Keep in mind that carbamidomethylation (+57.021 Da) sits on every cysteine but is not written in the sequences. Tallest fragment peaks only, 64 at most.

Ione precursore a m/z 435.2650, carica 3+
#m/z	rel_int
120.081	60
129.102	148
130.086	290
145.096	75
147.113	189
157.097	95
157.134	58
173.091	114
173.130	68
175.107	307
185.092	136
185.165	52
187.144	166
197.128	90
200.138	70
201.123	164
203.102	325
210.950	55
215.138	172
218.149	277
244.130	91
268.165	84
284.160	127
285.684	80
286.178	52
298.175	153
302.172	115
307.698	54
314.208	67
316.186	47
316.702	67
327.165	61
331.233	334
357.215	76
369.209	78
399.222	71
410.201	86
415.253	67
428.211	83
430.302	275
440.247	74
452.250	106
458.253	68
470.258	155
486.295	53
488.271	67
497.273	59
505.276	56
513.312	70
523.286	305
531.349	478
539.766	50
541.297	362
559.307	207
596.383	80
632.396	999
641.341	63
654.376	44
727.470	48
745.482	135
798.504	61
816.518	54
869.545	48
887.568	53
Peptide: TTLTAAITTVLAK (prob. 99%)
Modified residues: none | Molecular formula: C58H106N14O19 | Intensity explained: 80% | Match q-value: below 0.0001 | Observed mass: 1302.773 Da | Residues whose order the peaks leave open: T4-A5
Annotated peaks:
y6	632.396
y5	531.349
b6-H2O	541.297
y3	331.233
b2	203.102
a2	175.107
y1-NH3	130.086
y2	218.149
y4	430.302
b6	559.307
y1	147.113
int(TL)	215.138
int(TL-CO)	187.144
y2-NH3	201.123
b5-H2O	470.258
b3-H2O	298.175
y1-H2O	129.102
b2-H2O	185.092
y7	745.482
int(TTV-H2O)	284.160
int(TTV)	302.172
int(TA)	173.091
int(TAA)	244.130
int(TL-H2O)	197.128
int(LTA-H2O)	268.165
int(LTAA)	357.215
int(TA-CO)	145.096
b4-H2O	399.222
y2-H2O	200.138
int(ITTV)	415.253
y3-NH3	314.208
b5	488.271
y6++	316.702
y8-H2O	798.504
y8	816.518
y6-H2O++	307.698
y10-NH3++	486.295
int(LTA)	286.178
y9-H2O	869.545
y7-H2O	727.470
b3	316.186
b7-H2O	654.376

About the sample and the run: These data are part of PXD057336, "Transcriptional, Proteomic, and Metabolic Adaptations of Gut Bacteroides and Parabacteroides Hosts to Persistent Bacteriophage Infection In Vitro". The sample was digested using trypsin. Fragment spectra were generated by HCD and measured on Orbitrap Exploris 480.